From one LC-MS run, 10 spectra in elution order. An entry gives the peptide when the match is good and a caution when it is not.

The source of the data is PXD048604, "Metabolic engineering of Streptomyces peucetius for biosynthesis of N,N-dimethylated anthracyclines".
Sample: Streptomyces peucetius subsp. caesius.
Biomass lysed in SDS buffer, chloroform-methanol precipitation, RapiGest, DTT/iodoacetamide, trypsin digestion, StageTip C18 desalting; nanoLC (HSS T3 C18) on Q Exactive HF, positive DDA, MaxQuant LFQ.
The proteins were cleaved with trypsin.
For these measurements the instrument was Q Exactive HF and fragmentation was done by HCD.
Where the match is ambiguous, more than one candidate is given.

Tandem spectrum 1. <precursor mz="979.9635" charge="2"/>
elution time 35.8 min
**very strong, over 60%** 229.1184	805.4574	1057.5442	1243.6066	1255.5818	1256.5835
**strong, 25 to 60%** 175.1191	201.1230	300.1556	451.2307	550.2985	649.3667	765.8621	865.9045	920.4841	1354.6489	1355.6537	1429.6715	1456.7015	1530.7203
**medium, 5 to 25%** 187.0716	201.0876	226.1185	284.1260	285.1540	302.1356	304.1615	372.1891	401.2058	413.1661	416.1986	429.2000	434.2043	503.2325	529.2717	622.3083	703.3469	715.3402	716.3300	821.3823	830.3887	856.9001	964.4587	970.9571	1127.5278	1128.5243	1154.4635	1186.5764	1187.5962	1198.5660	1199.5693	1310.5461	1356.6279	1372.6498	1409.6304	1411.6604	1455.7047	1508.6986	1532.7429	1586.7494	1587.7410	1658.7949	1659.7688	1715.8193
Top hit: DKGAMTVGAYTTSEEIER picked at isotope +1
Probability: 99%
Competing matches: none in contention
PTMs: none; Elemental formula: C81H132N22O32S; Order not fixed by the main ion series: D1-A4, T11-I16
Fragment matches: 175.1191 -> y1; 226.1185 -> b2-H2O; 284.1260 -> b3-NH3; 304.1615 -> y2; 372.1891 -> b4; 416.1986 -> b9^2+; 503.2325 -> b5; 529.2717 -> y4-NH3; 703.3469 -> b7; 964.4587 -> y8; 970.9571 -> precursor-NH3^2+; 1127.5278 -> y9; 1128.5243 -> y9 isotope; 1198.5660 -> y10; 1199.5693 -> y10 isotope; 1255.5818 -> y11; 1256.5835 -> y11 isotope; 1354.6489 -> y12; 1355.6537 -> y12 isotope; 1455.7047 -> y13; 1456.7015 -> y13 isotope; 1586.7494 -> y14; 1587.7410 -> y14 isotope

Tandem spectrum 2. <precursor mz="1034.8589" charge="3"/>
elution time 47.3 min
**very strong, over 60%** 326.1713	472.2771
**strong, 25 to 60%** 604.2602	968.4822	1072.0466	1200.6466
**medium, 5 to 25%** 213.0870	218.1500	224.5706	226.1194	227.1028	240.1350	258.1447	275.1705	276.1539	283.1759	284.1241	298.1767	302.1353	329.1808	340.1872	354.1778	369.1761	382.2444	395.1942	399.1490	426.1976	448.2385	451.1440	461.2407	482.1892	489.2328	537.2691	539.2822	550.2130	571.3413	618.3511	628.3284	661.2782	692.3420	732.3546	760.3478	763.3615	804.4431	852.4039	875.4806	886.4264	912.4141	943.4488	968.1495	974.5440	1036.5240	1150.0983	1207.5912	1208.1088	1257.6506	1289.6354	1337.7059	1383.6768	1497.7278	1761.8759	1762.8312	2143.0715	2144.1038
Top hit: TVPIDYDGVPK(cam)VTYC(cam)HPEVASVGITEAK
Probability: 70%
Competing matches: none in contention
Fragment matches: 218.1500 -> y2; 240.1350 -> internal VAS-H2O; 258.1447 -> internal VAS; 284.1241 -> internal TEA-H2O; 298.1767 -> b3; 302.1353 -> internal TEA; 326.1713 -> internal PID; 329.1808 -> y3-H2O; 369.1761 -> internal DGVP; 382.2444 -> internal VPK(cam); 448.2385 -> y4; 451.1440 -> internal DYDG; 489.2328 -> internal PIDY; 604.2602 -> internal PIDYD; 618.3511 -> y6; 661.2782 -> internal PIDYDG; 804.4431 -> y8; 875.4806 -> y9; 943.4488 -> b16-NH3^2+; 968.1495 -> y26^3+; 968.4822 -> y26^3+ isotope; 974.5440 -> y10; 1072.0466 -> y19^2+; 1150.0983 -> y21^2+; 1200.6466 -> y12; 1207.5912 -> y22^2+; 1337.7059 -> y13; 1497.7278 -> y14; 1761.8759 -> y16; 2143.0715 -> y19

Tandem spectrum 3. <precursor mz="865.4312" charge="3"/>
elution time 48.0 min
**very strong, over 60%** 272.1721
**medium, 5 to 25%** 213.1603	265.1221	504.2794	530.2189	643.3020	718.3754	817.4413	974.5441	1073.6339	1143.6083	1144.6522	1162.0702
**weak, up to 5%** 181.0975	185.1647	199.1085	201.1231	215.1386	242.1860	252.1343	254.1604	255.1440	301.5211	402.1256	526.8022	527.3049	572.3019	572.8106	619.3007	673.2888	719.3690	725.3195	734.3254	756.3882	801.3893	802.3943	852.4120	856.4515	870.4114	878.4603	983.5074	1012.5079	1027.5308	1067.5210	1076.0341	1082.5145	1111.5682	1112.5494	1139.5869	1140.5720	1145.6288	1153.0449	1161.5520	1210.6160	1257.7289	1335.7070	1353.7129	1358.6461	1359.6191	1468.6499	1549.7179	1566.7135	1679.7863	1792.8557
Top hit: QDGSYIRFDENAAVILKNDGDPR picked at isotope +1
Probability: 90%
Competing matches: none in contention
PTMs: none; Elemental formula: C111H173N33O39; Protein: Large ribosomal subunit protein uL14 (rplN, A0ABY6IA51); Organism: Streptomyces peucetius; Order not fixed by the main ion series: Q1-D9, E10-A13, N18-D21, P22-R23
Fragment matches: 254.1604 -> y2-H2O; 255.1440 -> y2-NH3; 272.1721 -> y2; 402.1256 -> internal NDGD; 673.2888 -> y6; 725.3195 -> b13-H2O^2+; 734.3254 -> b13^2+; 756.3882 -> y14^2+; 801.3893 -> y7; 802.3943 -> b7-H2O; 1153.0449 -> b21-NH3^2+; 1161.5520 -> b21^2+; 1549.7179 -> b14-NH3; 1566.7135 -> b14; 1679.7863 -> b15; 1792.8557 -> b16

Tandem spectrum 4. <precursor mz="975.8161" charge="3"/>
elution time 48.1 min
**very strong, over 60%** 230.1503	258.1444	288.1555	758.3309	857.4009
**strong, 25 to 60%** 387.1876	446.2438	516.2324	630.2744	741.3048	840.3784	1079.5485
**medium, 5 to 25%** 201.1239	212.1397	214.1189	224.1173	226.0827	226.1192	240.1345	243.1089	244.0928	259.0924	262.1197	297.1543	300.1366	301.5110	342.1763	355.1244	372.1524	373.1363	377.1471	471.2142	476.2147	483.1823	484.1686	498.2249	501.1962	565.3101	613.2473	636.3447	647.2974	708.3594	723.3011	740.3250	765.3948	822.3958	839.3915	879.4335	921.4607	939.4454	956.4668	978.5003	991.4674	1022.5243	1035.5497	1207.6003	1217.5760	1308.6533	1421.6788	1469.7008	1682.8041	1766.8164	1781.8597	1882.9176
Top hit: (cam)-SLEENQVVNFDVTQGPKGPQAENVTPA
Probability: 40%
Competing matches: none in contention
Fragment matches: 201.1239 -> internal VT; 214.1189 -> internal VN; 226.0827 -> internal EN-H2O; 226.1192 -> internal PQ; 230.1503 -> a2; 240.1345 -> b2-H2O; 243.1089 -> internal NQ; 244.0928 -> internal EN; 258.1444 -> b2; 259.0924 -> internal EE; 262.1197 -> internal NF; 288.1555 -> y3; 297.1543 -> internal PQA; 342.1763 -> internal NQV; 355.1244 -> internal EEN-H2O; 372.1524 -> internal ENQ; 373.1363 -> internal EEN; 377.1471 -> internal NFD; 387.1876 -> b3; 476.2147 -> internal VNFD; 498.2249 -> b4-H2O; 501.1962 -> internal EENQ; 516.2324 -> b4; 613.2473 -> b5-NH3; 630.2744 -> b5; 740.3250 -> b6-H2O; 741.3048 -> b6-NH3; 758.3309 -> b6; 839.3915 -> b7-H2O; 840.3784 -> b7-NH3; 857.4009 -> b7; 939.4454 -> b8-NH3; 956.4668 -> b8; 1217.5760 -> b10

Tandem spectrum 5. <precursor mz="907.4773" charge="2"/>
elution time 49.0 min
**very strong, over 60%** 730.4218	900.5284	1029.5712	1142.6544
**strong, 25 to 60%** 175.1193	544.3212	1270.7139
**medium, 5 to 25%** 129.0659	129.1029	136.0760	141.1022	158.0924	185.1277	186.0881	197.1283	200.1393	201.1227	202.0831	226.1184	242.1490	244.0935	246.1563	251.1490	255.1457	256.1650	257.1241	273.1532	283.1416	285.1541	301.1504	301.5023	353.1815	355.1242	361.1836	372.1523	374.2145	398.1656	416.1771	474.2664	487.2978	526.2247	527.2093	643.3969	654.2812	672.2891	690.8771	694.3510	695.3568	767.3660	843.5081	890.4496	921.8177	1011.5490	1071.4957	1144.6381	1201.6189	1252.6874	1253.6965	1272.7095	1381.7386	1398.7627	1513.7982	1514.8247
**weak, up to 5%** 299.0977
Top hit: GGSVDQQIEGLSVGLQAR
Probability: 99%
Competing matches: none in contention
PTMs: none; Elemental formula: C75H128N24O28; Protein: Sporulation protein (OGH68_07775, A0ABY6I316); Organism: Streptomyces peucetius; Order not fixed by the main ion series: G1-S3, S12-V13
Fragment matches: 158.0924 -> y1-NH3; 175.1193 -> y1; 201.1227 -> internal LS; 202.0831 -> b3; 242.1490 -> internal QI; 244.0935 -> internal DQ; 246.1563 -> y2; 257.1241 -> internal QQ; 283.1416 -> b4-H2O; 301.1504 -> b4; 372.1523 -> internal DQQ; 374.2145 -> y3; 398.1656 -> b5-H2O; 416.1771 -> b5; 487.2978 -> y4; 526.2247 -> b6-H2O; 527.2093 -> b6-NH3; 544.3212 -> y5; 654.2812 -> b7-H2O; 672.2891 -> b7; 690.8771 -> y13-H2O^2+; 730.4218 -> y7; 767.3660 -> b8-H2O; 843.5081 -> y8; 900.5284 -> y9; 1029.5712 -> y10; 1142.6544 -> y11; 1253.6965 -> y12-NH3; 1270.7139 -> y12; 1381.7386 -> y13-NH3; 1398.7627 -> y13; 1513.7982 -> y14

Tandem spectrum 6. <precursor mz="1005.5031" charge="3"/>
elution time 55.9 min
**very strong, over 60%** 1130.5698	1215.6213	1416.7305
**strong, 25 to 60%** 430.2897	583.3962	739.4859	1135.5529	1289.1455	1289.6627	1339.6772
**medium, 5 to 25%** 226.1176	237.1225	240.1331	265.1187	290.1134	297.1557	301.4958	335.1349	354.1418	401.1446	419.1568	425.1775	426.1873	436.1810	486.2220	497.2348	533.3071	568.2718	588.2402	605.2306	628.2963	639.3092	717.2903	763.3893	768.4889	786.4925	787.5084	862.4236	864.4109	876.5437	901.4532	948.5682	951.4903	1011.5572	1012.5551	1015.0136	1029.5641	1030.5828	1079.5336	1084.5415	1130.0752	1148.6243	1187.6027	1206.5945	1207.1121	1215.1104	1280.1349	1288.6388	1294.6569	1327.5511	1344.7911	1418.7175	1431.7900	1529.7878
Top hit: GNYTFGLTEQVMFHEIDQDKIDRVR picked at isotope +3
Probability: 90%
Competing matches: none in contention
PTMs: none; Elemental formula: C132H203N37O42S; Protein: Large ribosomal subunit protein uL5 (rplE, A0ABY6IA52); Organism: Streptomyces peucetius; Order not fixed by the main ion series: G1-Y3, G6-L7, Q10-V11, M12-D17, Q18-D19, K20-D22, R23-R25
Fragment matches: 335.1349 -> b3; 419.1568 -> b4-NH3; 430.2897 -> y3; 436.1810 -> b4; 768.4889 -> y6-H2O; 786.4925 -> y6; 901.4532 -> y14^2+; 1011.5572 -> y8-H2O; 1012.5551 -> y8-NH3; 1015.0136 -> y16^2+; 1029.5641 -> y8; 1079.5336 -> y17^2+; 1130.0752 -> y18^2+; 1130.5698 -> y18^2+ isotope; 1206.5945 -> y20-NH3^2+; 1215.1104 -> y20^2+; 1215.6213 -> y20^2+ isotope; 1280.1349 -> y21-NH3^2+; 1288.6388 -> y21^2+; 1289.1455 -> y21^2+ isotope

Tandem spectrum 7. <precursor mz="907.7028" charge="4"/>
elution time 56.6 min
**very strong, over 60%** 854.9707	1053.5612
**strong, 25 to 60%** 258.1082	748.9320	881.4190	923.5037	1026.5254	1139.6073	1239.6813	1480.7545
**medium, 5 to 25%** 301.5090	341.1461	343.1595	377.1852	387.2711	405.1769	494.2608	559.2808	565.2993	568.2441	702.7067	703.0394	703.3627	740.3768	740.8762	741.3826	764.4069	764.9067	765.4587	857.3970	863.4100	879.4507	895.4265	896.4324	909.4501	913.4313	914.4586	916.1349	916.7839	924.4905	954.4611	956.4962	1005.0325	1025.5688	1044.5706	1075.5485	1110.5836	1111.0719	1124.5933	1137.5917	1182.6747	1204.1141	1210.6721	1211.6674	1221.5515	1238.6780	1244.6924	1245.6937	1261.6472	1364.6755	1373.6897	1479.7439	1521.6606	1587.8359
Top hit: AADFYGKQPQDWNPYHPDSARPLASIAQDLVR picked at isotope +1
Probability: 90%
Competing matches: none in contention
PTMs: none; Elemental formula: C163H240N46O49; Order not fixed by the main ion series: A1-D3, G6-K7, P9-D11, P17-D18, S19-R21, P22-D29, L30-R32
Fragment matches: 258.1082 -> b3; 341.1461 -> internal PQD; 377.1852 -> b7^2+; 387.2711 -> y3; 405.1769 -> b4; 568.2441 -> b5; 702.7067 -> y19^3+; 703.0394 -> y19^3+ isotope; 748.9320 -> y14^2+; 854.9707 -> y16^2+; 863.4100 -> b8-H2O; 881.4190 -> b8; 916.1349 -> y24^3+; 923.5037 -> y17^2+; 1005.0325 -> y18^2+; 1053.5612 -> y19^2+; 1110.5836 -> y20^2+; 1182.6747 -> y11; 1221.5515 -> b11; 1364.6755 -> y24-H2O^2+; 1373.6897 -> y24^2+; 1521.6606 -> b13

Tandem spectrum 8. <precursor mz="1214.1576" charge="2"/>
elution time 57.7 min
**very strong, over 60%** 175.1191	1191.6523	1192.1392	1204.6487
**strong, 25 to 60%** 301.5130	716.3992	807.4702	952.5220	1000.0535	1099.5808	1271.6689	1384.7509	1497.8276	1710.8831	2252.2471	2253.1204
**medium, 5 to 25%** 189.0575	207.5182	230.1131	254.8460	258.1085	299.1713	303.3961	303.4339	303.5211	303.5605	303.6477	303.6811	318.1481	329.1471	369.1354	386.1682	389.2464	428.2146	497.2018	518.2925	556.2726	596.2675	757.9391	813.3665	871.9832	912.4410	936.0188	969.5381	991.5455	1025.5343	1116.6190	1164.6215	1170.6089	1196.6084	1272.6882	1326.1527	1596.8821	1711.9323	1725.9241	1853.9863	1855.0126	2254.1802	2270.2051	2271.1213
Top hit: VAQEQGAEVILTAFPRPTLTER picked at isotope +1
Probability: 99%
Competing matches: none in contention
PTMs: none; Elemental formula: C107H176N30O34; Protein: Enoyl-[acyl-carrier-protein] reductase [NADH] (fabI, A0ABY6I3I3); Organism: Streptomyces peucetius; Order not fixed by the main ion series: V1-Q3, G6-A7, L11-A13, P15-R16, P17-T18, L19-E21
Fragment matches: 175.1191 -> y1; 230.1131 -> internal QE-CO; 258.1085 -> internal QE; 299.1713 -> b3; 329.1471 -> internal AQE; 386.1682 -> internal QEQ; 428.2146 -> b4; 518.2925 -> y4; 556.2726 -> b5; 596.2675 -> b6-NH3; 716.3992 -> y6; 757.9391 -> y13^2+; 807.4702 -> y14^2+; 813.3665 -> b8; 871.9832 -> y15^2+; 912.4410 -> b9; 936.0188 -> y17^2+; 952.5220 -> y8-NH3; 969.5381 -> y8; 991.5455 -> y18-NH3^2+; 1000.0535 -> y18^2+; 1025.5343 -> b10; 1099.5808 -> y9-NH3; 1116.6190 -> y9; 1204.6487 -> precursor-H2O^2+; 1271.6689 -> y11-NH3; 1384.7509 -> y12-NH3; 1497.8276 -> y13-NH3

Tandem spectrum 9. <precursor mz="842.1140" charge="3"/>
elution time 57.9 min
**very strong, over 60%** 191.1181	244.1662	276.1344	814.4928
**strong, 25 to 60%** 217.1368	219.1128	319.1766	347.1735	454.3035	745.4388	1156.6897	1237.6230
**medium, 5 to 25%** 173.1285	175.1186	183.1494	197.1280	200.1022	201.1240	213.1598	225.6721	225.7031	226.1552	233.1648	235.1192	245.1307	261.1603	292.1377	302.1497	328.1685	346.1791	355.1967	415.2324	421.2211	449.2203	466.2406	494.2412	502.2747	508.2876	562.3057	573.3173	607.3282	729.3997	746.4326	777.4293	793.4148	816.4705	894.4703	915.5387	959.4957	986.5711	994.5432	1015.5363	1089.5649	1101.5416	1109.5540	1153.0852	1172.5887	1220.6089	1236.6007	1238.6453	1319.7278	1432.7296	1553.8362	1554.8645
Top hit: FAGAFLFDTPHYGIAVAPGHPIPK picked at isotope +1
Probability: 99%
Competing matches: none in contention
PTMs: none; Elemental formula: C123H175N29O29; Order not fixed by the main ion series: F1-A2, F7-T9, P10-H11, G13-I14, P18-H20, P21-I22, P23-K24
Fragment matches: 191.1181 -> a2; 200.1022 -> internal AGA; 219.1128 -> b2; 226.1552 -> y2-H2O; 233.1648 -> internal FL-CO; 235.1192 -> internal PH; 244.1662 -> y2; 261.1603 -> internal FL; 276.1344 -> b3; 319.1766 -> a4; 347.1735 -> b4; 454.3035 -> y4; 494.2412 -> b5; 502.2747 -> internal PGHPI; 607.3282 -> b6; 745.4388 -> y7; 777.4293 -> y15^2+; 816.4705 -> y8; 915.5387 -> y9; 986.5711 -> y10; 1015.5363 -> y19^2+; 1156.6897 -> y12; 1319.7278 -> y13; 1553.8362 -> y15

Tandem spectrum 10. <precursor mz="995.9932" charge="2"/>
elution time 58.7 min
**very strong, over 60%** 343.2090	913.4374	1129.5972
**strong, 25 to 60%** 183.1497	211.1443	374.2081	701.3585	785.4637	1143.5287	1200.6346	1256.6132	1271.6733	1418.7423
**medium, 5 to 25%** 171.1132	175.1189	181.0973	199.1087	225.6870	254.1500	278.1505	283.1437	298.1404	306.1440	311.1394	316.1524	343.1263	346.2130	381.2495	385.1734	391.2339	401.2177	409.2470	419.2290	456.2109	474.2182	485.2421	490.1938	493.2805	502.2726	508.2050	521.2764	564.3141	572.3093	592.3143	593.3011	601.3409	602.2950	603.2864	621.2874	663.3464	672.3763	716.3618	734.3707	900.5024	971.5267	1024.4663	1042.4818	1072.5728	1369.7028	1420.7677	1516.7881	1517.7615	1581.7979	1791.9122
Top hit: SDISAFLLTEPDVGSDPAR picked at isotope +1
Probability: 99%
Competing matches: none in contention
PTMs: none; Elemental formula: C86H136N22O32; Order not fixed by the main ion series: S1-I3, S4-A5, P11-D12, G14-D16, P17-A18
Fragment matches: 175.1189 -> y1; 298.1404 -> b3-H2O; 306.1440 -> internal SAF; 316.1524 -> b3; 343.2090 -> y3; 385.1734 -> b4-H2O; 419.2290 -> internal ISAF; 456.2109 -> b5-H2O; 474.2182 -> b5; 602.2950 -> y6; 621.2874 -> b6; 701.3585 -> y7; 716.3618 -> b7-H2O; 734.3707 -> b7; 913.4374 -> y9; 1024.4663 -> y10-H2O; 1042.4818 -> y10; 1143.5287 -> y11; 1256.6132 -> y12; 1369.7028 -> y13